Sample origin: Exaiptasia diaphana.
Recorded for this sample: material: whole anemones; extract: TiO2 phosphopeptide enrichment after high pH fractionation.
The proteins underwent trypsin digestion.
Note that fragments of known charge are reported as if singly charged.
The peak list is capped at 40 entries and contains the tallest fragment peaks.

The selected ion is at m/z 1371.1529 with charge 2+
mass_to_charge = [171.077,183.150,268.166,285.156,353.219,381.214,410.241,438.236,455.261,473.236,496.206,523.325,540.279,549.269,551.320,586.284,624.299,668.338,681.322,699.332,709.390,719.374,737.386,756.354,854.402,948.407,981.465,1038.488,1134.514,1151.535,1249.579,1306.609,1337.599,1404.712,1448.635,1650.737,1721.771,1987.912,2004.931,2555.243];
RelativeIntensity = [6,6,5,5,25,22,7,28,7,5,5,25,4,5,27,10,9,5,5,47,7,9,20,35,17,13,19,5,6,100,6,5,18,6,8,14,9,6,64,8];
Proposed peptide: GEP(ox)GPIGIP(ox)GLAGQQGEP(ox)GPQGP(ox)P(ox)GPDGK
Certainty: doubtful, 35%
Measured neutral mass: 2740.291 Da
Interpreted peaks: {"y12": 1151.54, "y21": 2004.93, "y7": 699.33, "y8": 756.35, "P(ox)GPIG internal": 438.24, "P(ox)GPIGI internal": 551.32, "P(ox)GPI internal": 381.21, "b8": 737.39, "y10": 981.47, "y14": 1337.60, "y17": 1650.74, "y6": 586.28, "b8-H2O": 719.37, "y18": 1721.77, "b7": 624.30, "y15-NH3": 1448.64, "y27": 2555.24, "a8": 709.39, "y12-NH3": 1134.51, "b15": 1404.71, "P(ox)G internal": 171.08, "y21-NH3": 1987.91, "y11": 1038.49, "b6-H2O": 549.27, "y7-H2O": 681.32, "y5": 473.24, "P(ox)P(ox)GPD internal": 496.21, "GPI internal": 268.17, "P(ox)GLAGQ internal": 540.28}